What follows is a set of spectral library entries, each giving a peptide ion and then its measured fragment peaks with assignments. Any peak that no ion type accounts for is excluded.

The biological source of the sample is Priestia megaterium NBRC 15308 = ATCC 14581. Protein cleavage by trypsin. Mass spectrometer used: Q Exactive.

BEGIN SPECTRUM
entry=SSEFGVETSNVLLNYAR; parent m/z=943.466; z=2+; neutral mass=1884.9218
n,Ion m/z,norm. int.,annotation
1,136.075,10,immonium Y
2,157.061,20,b2-H2O
3,158.093,5,y1-NH3
4,175.070,9,b2
5,175.119,35,y1
6,199.072,26,internal-SE-H2O
7,201.123,3,internal-VE-CO
8,202.082,4,internal-SN
9,205.097,12,internal-FG
10,211.108,6,internal-VE-H2O
11,217.082,9,internal-SE
12,227.175,4,internal-LL
13,228.133,8,internal-LN
14,229.118,5,internal-VE
15,246.156,12,y2
16,259.108,14,internal-EF-H2O
17,277.119,9,internal-EF
18,286.104,33,b3-H2O
19,304.114,4,b3
20,334.139,5,internal-EFG
21,349.149,5,internal-NYA
22,392.196,9,y3-NH3
23,409.219,13,y3
24,490.191,8,b5-H2O
25,506.233,8,y4-NH3
26,523.263,37,y4
27,636.346,40,y5
28,749.431,51,y6
29,848.500,18,y7
30,962.538,25,y8
31,1049.571,40,y9
32,1150.621,73,y10
33,1261.660,12,y11-H2O
34,1262.642,5,y11-NH3
35,1279.666,100,y11
36,1435.762,31,y13
END SPECTRUM
Confidence: 99%